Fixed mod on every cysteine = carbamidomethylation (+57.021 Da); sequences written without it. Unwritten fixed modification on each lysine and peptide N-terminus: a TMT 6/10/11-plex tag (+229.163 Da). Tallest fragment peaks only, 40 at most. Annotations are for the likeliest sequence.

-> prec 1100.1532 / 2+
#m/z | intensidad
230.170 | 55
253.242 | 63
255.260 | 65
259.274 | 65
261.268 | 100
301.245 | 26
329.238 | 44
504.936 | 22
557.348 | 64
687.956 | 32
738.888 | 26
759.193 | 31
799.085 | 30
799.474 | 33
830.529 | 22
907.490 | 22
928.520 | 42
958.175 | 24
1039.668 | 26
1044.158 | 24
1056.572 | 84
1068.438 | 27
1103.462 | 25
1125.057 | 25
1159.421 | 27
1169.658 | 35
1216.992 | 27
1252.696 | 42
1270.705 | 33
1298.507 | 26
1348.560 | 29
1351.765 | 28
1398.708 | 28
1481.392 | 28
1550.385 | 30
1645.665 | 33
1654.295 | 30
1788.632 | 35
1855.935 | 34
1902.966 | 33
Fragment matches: 830.529: y6; 329.238: b1 +V; 557.348: b3 +ID; 799.474: b5 +LE; 928.520: b6 +E; 1056.572: b7 +Q; 1169.658: b8 +L; 1270.705: b9 +T; 1252.696: b9-H2O; 1351.765: b10-H2O; 301.245: a1; 230.170: whole tag
Ranked matches:
  VIDLEEQLTVVGANIK	secure, 99%
Molecular formula: C93[13C]8H173N21[15N]2O30 | Calculated mass: 2198.2928 Da | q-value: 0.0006 | Residues whose order the peaks leave open: I2-D3, L4-E5, V11-K16

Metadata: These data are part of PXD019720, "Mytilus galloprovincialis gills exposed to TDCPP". The sample originates from Mytilus galloprovincialis. Experimental condition: run type: fraction series; material: gills; mixed conditions: control, solvent control (acetone) and TDCPP 10 µg/L at 7 and 28 days; extract: high pH reversed-phase peptide fraction; fraction: fraction 6. The digesting enzyme was trypsin. Recorded on LTQ Orbitrap Elite.